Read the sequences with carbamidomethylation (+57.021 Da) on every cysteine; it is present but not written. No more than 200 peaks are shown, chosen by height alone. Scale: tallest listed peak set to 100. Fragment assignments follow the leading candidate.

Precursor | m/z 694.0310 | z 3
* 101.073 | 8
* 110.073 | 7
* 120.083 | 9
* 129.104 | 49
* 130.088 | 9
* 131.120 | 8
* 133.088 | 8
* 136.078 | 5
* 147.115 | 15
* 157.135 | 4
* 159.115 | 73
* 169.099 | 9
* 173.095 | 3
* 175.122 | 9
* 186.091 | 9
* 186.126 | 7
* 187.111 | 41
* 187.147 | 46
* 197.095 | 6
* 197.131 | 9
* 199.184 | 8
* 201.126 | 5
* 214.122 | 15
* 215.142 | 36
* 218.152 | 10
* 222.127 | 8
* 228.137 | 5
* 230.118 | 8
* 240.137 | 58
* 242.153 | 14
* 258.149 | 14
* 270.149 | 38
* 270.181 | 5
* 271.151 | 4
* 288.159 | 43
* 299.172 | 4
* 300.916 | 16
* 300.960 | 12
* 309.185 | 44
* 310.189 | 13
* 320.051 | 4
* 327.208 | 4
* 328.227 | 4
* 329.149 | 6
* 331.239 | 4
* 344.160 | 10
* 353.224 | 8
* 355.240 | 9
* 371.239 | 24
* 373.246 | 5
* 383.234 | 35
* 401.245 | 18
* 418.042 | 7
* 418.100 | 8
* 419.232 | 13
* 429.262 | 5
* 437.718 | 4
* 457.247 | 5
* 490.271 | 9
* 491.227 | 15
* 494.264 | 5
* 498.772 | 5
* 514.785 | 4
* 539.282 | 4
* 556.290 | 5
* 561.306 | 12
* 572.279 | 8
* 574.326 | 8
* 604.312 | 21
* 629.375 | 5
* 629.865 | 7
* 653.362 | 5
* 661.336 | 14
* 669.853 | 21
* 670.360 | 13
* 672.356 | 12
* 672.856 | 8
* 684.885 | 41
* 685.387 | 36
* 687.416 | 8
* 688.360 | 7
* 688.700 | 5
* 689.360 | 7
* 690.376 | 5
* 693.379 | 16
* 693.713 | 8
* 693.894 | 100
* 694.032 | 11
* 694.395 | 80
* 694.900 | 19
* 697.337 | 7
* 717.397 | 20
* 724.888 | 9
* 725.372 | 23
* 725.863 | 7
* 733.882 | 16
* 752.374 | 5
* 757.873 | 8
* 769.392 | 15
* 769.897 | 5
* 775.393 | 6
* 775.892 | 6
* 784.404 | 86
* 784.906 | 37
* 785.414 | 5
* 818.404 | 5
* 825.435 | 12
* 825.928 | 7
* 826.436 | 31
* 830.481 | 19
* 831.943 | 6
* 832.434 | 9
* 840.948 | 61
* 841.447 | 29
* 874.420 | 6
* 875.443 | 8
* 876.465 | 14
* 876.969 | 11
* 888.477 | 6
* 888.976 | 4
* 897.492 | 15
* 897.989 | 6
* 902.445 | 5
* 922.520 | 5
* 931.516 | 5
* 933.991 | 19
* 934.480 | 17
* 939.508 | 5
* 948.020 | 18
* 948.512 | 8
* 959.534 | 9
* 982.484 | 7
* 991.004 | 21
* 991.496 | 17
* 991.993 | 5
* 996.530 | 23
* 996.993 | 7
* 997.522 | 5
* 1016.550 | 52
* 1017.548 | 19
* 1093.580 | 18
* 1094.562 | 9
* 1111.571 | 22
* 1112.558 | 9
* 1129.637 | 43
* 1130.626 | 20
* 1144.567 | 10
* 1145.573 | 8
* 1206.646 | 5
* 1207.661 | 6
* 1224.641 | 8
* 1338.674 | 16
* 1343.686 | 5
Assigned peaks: H immonium at 110.073 | y1-H2O at 129.104 | y1-NH3 at 130.088 | Y immonium at 136.078 | y1 at 147.115 | a2 at 186.126 | b2-NH3 at 197.095 | y2-NH3 at 201.126 | b2 at 214.122 | y2 at 218.152 | b3 at 329.149 | y3 at 331.239 | b8²⁺ at 437.718 | b9²⁺ at 494.264 | y5 at 574.326 | y12²⁺ at 672.356 | y12²⁺ M+1 at 672.856 | y6 at 687.416 | parent-NH3³⁺ at 688.360 | parent-NH3³⁺ M+1 at 688.700 | parent³⁺ at 694.032 | b13²⁺ at 697.337 | y14²⁺ at 769.392 | y14²⁺ M+1 at 769.897 | b15²⁺ at 818.404 | b8 at 874.420 | y16²⁺ at 876.465 | y16²⁺ M+1 at 876.969 | y17²⁺ at 933.991 | y18-NH3²⁺ at 982.484 | y18²⁺ at 991.004 | y10 at 1093.580 | y11 at 1206.646
Proposed sequence: VNDTLGHHIGDAYLENIAK
Estimated confidence: fairly confident, 90%
Molecular formula: C91H142N26O30; Calculated mass: 2079.0385 Da; Precursor mass error: +15.7 ppm; Explained intensity: 15%; Bonds covered: 13 of 18; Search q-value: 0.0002
Further peaks fit a co-eluting peptide: SVTIITQNIDGLHQAAGSQK [z=3] - b2 at 187.111 | b3 at 288.159 | b4 at 401.245 | y4 at 419.232 | y5 at 490.271 | y6 at 561.306 | y9 at 939.508 | y10 at 996.530 | y12 at 1224.641

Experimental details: The sample: material: bacterial cells; medium: meat simulation medium; time: exponential growth phase. Proteins were digested with trypsin. The peptide ions were fragmented by HCD; the mass spectrometer was Q Exactive HF-X.